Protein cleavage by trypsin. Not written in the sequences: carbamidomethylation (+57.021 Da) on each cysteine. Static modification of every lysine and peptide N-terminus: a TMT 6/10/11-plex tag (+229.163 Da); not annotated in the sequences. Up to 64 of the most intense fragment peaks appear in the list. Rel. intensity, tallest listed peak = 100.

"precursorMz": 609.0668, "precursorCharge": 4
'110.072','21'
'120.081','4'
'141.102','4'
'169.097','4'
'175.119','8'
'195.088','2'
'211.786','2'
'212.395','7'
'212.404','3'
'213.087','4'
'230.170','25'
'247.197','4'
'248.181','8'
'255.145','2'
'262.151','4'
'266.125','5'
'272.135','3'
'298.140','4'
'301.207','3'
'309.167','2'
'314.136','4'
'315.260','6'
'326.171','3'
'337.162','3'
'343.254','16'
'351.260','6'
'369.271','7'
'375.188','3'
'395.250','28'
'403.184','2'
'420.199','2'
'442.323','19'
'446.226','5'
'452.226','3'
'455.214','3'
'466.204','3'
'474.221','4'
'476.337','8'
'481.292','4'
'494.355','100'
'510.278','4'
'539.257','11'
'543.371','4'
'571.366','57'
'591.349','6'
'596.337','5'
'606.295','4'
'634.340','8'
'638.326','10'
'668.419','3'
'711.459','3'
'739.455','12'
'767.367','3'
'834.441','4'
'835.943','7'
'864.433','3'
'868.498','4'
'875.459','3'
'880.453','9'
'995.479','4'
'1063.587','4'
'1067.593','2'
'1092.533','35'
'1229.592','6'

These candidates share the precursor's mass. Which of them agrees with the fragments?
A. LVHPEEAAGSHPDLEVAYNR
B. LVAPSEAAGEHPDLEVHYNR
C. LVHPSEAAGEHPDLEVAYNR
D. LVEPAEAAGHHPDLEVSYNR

D, which is LVEPAEAAGHHPDLEVSYNR.

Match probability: 99%
Annotated peaks: 110.072 is imm. H, 141.102 is internal PA-CO, 169.097 is internal PA, 175.119 is y1, 195.088 is internal GH, 213.087 is internal PD, 230.170 is intact tag, 266.125 is internal AGH, 272.135 is y2-NH3, 298.140 is internal EPA, 315.260 is a1, 326.171 is internal VEP, 337.162 is internal AAGH, 343.254 is b1, 403.184 is internal AGHH, 442.323 is b2, 452.226 is y3, 455.214 is internal PDLE, 539.257 is y4, 543.371 is a3, 571.366 is b3, 606.295 is y10-H2O²⁺, 638.326 is y5, 668.419 is b4, 711.459 is a5, 739.455 is b5, 767.367 is y6, 868.498 is b6, 880.453 is y7, 995.479 is y8, 1067.593 is b9, 1092.533 is y9, 1229.592 is y10